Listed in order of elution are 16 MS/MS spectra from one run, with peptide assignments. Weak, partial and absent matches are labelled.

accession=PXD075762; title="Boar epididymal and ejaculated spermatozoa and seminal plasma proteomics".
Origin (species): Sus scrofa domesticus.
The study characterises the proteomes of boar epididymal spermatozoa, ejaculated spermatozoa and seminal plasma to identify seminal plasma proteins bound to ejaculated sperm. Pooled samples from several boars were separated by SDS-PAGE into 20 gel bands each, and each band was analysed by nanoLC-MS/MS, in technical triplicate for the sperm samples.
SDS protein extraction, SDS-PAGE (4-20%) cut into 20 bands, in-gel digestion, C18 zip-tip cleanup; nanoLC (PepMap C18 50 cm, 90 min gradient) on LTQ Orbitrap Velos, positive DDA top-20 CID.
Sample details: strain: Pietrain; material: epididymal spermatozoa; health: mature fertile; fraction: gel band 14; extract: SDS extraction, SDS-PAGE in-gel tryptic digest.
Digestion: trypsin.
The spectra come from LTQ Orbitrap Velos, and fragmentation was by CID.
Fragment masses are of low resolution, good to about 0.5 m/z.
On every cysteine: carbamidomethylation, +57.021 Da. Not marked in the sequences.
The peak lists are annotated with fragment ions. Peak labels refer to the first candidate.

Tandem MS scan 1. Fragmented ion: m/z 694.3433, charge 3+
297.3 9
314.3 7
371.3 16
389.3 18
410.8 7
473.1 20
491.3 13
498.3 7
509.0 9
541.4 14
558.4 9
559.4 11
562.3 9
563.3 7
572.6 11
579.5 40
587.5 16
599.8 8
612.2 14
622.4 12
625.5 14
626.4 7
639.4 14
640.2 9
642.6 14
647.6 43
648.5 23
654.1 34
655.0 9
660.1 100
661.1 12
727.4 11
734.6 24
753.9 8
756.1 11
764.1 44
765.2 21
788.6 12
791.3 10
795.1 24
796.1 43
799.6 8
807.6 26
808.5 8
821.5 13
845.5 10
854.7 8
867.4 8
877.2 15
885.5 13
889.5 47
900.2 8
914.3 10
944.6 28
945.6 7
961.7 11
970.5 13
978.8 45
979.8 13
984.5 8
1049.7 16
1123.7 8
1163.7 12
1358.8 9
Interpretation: not identified

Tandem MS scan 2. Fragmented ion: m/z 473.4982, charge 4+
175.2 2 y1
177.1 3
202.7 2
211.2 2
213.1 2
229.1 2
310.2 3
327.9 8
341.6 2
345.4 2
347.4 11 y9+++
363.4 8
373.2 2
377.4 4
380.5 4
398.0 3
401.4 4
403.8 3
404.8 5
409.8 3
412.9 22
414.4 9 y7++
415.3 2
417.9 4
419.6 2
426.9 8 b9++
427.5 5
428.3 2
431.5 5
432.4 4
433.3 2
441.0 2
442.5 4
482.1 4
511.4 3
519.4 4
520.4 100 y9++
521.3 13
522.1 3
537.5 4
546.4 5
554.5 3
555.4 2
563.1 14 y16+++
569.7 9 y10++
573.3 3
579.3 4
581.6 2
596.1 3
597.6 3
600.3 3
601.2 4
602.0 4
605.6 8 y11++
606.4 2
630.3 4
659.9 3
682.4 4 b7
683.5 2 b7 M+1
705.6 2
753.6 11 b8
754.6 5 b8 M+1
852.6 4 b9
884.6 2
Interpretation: GFGHIGIAVPDVHGACKR
Probability correct: 75%

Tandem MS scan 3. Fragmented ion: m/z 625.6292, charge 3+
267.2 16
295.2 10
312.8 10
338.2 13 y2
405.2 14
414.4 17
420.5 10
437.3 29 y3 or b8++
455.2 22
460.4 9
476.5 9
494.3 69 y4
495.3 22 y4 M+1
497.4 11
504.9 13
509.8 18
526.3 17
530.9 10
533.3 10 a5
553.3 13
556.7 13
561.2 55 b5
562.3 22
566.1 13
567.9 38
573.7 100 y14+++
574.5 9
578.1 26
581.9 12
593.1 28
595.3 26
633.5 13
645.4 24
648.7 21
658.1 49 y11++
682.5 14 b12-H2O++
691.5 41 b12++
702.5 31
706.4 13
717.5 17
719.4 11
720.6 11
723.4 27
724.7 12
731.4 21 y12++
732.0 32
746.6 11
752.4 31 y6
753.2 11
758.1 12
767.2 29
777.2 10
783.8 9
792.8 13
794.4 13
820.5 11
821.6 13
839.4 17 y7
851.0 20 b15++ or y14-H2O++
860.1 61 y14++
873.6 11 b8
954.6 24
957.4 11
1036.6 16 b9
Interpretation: GVWAM[Oxidation]PSKYSEEGVYR
Probability correct: 99%
Elemental formula: C84H123N21O26S

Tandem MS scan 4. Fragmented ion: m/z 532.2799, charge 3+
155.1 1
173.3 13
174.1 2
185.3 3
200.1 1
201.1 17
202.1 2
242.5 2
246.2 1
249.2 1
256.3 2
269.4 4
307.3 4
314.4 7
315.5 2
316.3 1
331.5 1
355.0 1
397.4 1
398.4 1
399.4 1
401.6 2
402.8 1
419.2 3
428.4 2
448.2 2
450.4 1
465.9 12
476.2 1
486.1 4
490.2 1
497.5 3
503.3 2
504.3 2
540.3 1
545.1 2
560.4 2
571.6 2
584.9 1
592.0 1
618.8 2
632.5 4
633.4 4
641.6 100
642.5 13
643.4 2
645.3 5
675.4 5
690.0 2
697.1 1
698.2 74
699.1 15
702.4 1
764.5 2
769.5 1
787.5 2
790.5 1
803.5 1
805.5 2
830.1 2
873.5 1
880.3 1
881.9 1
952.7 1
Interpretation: unassigned

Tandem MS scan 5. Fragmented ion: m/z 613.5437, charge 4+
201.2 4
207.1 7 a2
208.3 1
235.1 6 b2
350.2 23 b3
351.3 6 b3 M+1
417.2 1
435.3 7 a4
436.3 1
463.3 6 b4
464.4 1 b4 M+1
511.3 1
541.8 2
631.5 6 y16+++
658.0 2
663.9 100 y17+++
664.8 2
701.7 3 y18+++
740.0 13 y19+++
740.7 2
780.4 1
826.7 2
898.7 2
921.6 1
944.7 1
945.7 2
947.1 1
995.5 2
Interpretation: SFDIPPPPM[Oxidation]DEKHPYYSSISK
Probability correct: 85%
Elemental formula: C112H163N25O35S

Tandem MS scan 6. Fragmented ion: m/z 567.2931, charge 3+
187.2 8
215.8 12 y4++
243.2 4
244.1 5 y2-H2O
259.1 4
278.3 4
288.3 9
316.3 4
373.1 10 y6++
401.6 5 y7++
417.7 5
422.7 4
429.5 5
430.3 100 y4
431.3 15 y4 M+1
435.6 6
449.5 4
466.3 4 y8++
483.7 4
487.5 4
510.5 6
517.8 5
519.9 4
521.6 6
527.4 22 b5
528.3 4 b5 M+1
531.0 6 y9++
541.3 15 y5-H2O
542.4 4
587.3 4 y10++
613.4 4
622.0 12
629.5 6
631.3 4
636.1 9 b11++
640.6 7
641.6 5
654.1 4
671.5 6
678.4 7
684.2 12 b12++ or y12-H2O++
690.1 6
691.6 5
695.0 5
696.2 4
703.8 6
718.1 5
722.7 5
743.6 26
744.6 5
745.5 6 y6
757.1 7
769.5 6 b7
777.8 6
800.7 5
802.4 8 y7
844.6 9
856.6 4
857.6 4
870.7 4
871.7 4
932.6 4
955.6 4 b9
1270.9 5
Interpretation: GKELVLEEGWEPASR
Probability correct: 99%
Elemental formula: C75H118N20O25

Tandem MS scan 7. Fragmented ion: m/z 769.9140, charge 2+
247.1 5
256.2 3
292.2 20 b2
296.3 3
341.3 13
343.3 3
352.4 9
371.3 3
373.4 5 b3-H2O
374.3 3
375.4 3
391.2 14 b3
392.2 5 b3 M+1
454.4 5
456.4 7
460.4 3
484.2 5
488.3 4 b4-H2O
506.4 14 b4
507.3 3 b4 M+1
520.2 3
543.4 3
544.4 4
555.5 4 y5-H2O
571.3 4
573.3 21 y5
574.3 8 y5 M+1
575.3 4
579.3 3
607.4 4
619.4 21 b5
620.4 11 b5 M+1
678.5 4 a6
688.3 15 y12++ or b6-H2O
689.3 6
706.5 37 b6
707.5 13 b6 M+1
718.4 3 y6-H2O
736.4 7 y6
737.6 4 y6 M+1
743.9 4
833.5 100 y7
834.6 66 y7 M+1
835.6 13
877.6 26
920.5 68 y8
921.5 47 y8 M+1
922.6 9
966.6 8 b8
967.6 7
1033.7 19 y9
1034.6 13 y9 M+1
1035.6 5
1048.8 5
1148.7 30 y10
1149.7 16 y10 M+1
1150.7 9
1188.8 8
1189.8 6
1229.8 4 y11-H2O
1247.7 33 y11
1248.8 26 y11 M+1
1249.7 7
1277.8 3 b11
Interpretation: YKVDLSPYPTISR
Probability correct: 99%
Elemental formula: C71H111N17O21

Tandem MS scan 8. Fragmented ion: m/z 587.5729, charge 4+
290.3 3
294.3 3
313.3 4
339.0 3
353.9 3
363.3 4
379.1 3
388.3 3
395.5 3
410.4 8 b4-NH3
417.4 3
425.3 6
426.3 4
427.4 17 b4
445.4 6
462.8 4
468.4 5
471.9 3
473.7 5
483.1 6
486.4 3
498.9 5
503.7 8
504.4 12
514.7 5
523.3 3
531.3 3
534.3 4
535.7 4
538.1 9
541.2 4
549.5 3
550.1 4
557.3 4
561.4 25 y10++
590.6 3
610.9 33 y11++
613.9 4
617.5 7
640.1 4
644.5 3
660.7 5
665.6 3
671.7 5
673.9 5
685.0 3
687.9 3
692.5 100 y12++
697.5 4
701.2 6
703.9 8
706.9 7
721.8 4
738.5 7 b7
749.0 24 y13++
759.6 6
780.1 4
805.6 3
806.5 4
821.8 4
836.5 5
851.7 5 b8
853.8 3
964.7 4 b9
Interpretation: KIGQPTLLLYVDAGPETM[Oxidation]TKR
Probability correct: 90%
Elemental formula: C104H175N27O32S

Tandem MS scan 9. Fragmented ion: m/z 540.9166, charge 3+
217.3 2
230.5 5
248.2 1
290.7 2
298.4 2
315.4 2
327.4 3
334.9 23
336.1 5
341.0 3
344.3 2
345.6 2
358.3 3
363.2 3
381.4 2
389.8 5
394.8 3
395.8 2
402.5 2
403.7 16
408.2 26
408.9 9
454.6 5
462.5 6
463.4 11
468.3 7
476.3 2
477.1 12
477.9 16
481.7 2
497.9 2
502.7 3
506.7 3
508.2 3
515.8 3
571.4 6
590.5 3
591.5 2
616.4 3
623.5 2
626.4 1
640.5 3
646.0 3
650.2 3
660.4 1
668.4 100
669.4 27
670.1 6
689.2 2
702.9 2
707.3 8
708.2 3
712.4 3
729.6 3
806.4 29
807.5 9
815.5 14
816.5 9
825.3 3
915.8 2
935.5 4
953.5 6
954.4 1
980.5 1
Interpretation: no confident match

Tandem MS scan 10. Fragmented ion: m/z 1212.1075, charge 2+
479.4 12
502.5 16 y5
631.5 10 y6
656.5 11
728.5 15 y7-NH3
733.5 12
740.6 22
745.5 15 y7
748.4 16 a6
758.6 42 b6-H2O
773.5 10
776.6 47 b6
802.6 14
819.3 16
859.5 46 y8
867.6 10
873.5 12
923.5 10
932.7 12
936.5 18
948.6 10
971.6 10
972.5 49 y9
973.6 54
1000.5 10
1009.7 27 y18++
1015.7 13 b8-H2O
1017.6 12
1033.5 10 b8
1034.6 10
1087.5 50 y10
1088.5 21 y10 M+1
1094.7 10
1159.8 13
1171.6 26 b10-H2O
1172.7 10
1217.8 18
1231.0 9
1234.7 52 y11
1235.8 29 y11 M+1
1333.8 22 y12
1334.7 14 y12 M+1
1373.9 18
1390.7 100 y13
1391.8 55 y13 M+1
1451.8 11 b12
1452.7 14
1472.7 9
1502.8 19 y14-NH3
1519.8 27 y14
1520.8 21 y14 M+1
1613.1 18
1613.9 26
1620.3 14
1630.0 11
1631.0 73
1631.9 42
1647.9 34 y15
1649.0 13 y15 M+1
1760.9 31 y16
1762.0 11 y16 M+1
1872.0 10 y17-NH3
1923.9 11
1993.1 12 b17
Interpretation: EIYEKIQEGVFDINNEANGIK
Probability correct: 99%
Elemental formula: C107H167N27O37

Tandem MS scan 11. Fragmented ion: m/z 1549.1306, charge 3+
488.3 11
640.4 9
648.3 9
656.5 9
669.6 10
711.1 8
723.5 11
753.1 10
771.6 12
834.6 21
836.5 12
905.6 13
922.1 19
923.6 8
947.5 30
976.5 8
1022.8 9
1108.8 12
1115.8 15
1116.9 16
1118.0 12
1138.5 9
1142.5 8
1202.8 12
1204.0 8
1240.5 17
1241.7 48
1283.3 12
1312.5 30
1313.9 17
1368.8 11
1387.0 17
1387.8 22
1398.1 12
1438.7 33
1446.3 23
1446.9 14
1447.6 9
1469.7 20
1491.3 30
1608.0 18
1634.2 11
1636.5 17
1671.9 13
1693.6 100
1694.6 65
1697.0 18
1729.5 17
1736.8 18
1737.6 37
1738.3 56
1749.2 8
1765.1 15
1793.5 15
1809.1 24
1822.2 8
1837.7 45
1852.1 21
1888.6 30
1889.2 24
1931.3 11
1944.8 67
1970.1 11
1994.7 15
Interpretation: none found

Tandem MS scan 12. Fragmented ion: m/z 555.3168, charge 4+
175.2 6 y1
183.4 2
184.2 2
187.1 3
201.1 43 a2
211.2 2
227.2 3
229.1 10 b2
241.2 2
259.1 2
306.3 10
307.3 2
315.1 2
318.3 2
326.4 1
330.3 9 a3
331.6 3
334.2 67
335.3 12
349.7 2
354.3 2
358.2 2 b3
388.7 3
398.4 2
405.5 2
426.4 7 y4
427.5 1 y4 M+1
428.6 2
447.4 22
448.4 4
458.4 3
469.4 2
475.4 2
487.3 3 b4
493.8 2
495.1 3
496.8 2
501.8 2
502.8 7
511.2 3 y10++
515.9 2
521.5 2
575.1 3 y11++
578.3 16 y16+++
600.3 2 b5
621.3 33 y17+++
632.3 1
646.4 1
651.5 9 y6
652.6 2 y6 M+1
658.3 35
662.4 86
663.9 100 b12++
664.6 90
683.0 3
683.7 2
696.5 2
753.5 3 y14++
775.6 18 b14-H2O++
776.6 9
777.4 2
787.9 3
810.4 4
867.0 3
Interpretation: DIEEIIDELKAGKIPKPGPR
Probability correct: 95%
Elemental formula: C99H168N26O31

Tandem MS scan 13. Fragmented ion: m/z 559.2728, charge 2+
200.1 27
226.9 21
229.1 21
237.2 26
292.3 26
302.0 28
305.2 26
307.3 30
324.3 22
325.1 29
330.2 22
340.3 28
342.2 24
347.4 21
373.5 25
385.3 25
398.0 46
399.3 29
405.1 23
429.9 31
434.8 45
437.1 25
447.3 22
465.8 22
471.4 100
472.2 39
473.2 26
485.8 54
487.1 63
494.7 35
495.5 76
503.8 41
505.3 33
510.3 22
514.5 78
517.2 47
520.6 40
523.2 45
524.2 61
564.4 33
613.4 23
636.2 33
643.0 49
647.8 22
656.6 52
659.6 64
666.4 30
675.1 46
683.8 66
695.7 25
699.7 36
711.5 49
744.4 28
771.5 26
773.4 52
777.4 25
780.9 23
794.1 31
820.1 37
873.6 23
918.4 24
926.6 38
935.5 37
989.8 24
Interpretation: no peptide assigned

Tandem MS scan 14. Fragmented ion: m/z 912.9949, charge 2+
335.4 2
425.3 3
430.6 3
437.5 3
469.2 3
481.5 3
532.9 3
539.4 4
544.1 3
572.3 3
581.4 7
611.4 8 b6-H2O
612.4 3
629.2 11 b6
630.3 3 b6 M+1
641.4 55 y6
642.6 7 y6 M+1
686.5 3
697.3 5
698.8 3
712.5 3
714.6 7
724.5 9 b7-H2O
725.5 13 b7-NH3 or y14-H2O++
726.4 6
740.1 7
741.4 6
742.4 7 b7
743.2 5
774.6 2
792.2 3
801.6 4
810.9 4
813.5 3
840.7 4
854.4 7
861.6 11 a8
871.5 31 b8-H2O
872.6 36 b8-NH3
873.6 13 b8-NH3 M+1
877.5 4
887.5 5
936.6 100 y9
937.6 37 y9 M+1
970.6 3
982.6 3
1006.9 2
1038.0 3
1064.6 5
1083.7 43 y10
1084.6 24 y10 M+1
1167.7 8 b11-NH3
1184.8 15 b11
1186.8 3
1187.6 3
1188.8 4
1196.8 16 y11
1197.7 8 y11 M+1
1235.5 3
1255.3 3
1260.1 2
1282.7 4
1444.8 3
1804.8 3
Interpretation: GWNTGLLFPVVPSQGPR
Probability correct: 90%
Elemental formula: C85H129N23O22

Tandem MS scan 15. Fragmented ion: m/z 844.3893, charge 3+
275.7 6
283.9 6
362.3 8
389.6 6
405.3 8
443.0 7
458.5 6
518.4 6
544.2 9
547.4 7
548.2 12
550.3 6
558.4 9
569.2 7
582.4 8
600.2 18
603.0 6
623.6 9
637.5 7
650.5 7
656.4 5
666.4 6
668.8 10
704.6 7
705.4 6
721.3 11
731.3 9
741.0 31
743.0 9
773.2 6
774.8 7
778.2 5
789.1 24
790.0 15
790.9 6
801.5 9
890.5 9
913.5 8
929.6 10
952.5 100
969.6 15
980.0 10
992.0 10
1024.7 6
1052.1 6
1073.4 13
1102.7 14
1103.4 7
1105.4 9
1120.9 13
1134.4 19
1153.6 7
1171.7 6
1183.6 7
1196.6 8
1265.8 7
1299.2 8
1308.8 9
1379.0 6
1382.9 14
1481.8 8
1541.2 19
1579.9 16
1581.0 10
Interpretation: no reliable match

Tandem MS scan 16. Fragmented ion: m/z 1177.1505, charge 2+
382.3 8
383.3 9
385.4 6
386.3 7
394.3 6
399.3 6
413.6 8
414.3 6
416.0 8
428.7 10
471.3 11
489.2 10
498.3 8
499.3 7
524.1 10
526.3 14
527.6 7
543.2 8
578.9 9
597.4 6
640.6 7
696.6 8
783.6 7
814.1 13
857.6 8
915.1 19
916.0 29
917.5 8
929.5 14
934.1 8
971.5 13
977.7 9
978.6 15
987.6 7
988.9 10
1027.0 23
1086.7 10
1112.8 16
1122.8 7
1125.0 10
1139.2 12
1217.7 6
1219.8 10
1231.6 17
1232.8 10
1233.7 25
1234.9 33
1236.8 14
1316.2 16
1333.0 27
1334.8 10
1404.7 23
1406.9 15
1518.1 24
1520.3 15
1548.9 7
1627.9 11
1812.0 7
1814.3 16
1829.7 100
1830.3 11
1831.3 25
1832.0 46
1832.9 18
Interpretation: unknown